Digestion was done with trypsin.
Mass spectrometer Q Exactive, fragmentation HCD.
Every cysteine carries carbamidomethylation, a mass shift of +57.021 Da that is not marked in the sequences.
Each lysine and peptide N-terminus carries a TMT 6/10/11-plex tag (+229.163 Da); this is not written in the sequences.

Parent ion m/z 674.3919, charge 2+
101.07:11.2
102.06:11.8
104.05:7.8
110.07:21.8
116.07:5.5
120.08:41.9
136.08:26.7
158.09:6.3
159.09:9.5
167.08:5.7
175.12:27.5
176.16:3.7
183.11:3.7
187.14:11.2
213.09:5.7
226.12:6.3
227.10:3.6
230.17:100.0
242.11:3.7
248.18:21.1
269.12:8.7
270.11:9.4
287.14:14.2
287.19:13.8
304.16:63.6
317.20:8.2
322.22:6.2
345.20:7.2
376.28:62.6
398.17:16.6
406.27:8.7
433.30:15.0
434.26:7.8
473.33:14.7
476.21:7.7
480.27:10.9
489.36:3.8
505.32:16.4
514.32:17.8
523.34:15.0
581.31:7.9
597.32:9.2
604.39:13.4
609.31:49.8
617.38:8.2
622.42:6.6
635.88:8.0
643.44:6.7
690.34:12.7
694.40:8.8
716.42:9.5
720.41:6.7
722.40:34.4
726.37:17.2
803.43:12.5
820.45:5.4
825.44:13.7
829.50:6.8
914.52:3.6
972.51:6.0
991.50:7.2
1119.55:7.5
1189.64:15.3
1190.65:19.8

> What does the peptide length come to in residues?
A total of 7 residues.

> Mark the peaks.
mz,ion
376.28,y1
523.34,y2
622.42,y3
914.52,y5
287.19,b1
434.26,b2
597.32,b3
726.37,b4
825.44,b5
972.51,b6
406.27,a2
102.06,Imm-E
120.08,Imm-F
136.08,Imm-Y
230.17,tag ion

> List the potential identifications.
GFYEVFK
Estimated probability: 99%
Runners-up: none close